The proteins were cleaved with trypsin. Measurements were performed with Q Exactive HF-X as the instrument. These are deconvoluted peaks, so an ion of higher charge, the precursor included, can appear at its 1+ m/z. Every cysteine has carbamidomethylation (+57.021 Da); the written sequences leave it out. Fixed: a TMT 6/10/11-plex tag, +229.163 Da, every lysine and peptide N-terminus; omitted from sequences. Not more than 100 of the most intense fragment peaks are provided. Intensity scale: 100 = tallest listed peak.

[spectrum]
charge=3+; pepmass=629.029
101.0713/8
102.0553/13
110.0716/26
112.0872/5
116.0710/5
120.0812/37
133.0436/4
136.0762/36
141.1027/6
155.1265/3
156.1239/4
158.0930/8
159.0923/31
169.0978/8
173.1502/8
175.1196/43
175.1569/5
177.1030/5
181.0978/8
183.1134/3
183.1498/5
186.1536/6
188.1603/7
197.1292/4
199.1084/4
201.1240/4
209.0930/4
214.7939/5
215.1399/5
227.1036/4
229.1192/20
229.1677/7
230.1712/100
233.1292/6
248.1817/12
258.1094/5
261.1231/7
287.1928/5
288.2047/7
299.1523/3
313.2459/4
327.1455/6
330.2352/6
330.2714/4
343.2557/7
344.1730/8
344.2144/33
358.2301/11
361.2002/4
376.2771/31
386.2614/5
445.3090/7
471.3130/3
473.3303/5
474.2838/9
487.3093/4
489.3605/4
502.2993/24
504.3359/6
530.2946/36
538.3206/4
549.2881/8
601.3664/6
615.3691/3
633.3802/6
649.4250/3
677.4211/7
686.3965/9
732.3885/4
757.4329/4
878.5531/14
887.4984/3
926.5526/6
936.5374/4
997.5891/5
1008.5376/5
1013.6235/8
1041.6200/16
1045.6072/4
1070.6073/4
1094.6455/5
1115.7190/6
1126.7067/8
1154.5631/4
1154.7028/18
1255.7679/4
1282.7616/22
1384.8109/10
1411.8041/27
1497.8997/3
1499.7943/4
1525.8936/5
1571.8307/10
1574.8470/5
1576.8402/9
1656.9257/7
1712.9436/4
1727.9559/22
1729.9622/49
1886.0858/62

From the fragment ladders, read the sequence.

Precursor: m/z 629.029; charge: 3+; neutral mass: 1884.065 Da.

With water plus a proton (19.018) as the starting point, the y ladder from the C-terminus reads:
y1 175.1196: +156.1018 = R
y2 361.2002: +186.0806 = W
y3 474.2838: +113.0836 = L/I
Remainder from the last y ion to MH+: 1410.79 = an unresolved gap

For the b series, read from the N-terminus and start from a proton (1.007):
b1 287.1928: +286.1855 = G with the terminal +229.16
b2 358.2301: +71.0373 = A
b4 878.5531: +520.3230 = a mass that would fit K(+229.16) + Y
b5 1041.6200: +163.0669 = Y
b6 1154.7028: +113.0828 = L/I
b7 1282.7616: +128.0588 = Q
b8 1411.8041: +129.0425 = E
Whole peptide (MH+, less water) minus the last b ion: 455.26 = an unresolved gap

So far the sequence reads GA(520.3230 Da)YLQELWR, with masses in place of the unread parts. Leu and Ile weigh the same, so both are written L.

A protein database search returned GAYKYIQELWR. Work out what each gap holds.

Gap 520.3230 -> YK[TMT6plex] (520.321)
Calculated mass 1884.066 Da; observed 1884.065 Da.

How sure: 99%
Fragment annotation: 230.1712 tag ion; 175.1196 y1; 136.0762 Y immonium; 159.0923 W immonium; 1411.8041 b8; 1282.7616 b7; 1154.7028 b6; 1041.6200 b5; 878.5531 b4; 102.0553 E immonium; 358.2301 b2; 474.2838 y3; 101.0713 Q immonium; 1126.7067 a6; 344.1730 y2-NH3; 1013.6235 a5; 158.0930 y1-NH3; 330.2352 a2; 112.0872 R-NH3 immonium; 287.1928 b1; 361.2002 y2